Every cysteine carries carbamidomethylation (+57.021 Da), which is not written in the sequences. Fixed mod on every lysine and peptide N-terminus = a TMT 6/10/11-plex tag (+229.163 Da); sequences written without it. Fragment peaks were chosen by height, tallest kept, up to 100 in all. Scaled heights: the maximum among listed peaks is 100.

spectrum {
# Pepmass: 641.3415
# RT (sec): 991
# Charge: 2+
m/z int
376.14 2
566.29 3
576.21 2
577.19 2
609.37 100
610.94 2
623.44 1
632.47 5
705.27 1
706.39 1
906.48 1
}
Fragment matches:
mz,ion
376.14,y_1+
576.21,y_3+
632.47,precursor-H2O++
Top candidate: MSEEAEK, 0.70

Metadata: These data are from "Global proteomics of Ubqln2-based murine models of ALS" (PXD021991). Species in the dataset: Homo sapiens and Mus musculus. Protease for the digest: trypsin. MS/MS fragmentation: CID. Fragment masses are of low resolution, good to about 0.5 m/z.